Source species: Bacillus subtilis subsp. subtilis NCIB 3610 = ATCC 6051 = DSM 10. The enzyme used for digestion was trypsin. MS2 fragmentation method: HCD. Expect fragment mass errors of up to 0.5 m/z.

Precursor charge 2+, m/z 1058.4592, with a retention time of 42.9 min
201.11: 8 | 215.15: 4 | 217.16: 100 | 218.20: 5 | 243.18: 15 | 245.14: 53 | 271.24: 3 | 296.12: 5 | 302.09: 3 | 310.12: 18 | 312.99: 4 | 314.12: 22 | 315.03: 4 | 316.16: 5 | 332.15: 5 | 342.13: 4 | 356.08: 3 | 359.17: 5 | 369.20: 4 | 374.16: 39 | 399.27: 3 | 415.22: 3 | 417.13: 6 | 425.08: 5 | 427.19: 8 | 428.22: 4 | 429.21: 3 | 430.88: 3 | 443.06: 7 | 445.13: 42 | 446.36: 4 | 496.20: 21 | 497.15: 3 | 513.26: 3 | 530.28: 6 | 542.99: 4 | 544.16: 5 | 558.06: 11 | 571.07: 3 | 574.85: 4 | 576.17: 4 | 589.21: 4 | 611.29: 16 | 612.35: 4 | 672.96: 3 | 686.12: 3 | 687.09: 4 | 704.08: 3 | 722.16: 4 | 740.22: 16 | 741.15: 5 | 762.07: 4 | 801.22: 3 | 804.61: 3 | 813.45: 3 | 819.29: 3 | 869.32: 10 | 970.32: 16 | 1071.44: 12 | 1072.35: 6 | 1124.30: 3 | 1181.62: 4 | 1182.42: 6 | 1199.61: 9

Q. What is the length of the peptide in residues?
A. Number of residues: 17.

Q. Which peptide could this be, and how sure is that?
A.
1) MIEALEDDQTTEEDWYK, 0.99

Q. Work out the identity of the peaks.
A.
| m/z | ion |
|---|---|
| 217.16 | a2+ |
| 245.14 | b2+ |
| 310.12 | y2+ |
| 356.08 | b3-H2O+ |
| 374.16 | b3+ |
| 417.13 | a4+ |
| 427.19 | b4-H2O+ |
| 445.13 | b4+ |
| 496.20 | y3+ |
| 497.15 | y3+ iso1 |
| 530.28 | a5+ |
| 558.06 | b5+ |
| 611.29 | y4+ |
| 612.35 | y4+ iso1 |
| 740.22 | y5+ |
| 741.15 | y5+ iso1 |
| 869.32 | y6+ |
| 970.32 | y7+ |
| 1071.44 | y8+ |
| 1072.35 | y8+ iso1 |
| 1182.42 | y9-NH3+ |
| 1199.61 | y9+ |

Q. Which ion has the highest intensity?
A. The peak at m/z 217.16 belongs to a2+, i.e. the first 2 residues (MI), charge 1+, minus CO.

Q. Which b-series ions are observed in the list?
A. b2, b3, b4 and b5.

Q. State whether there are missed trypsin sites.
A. No site was missed.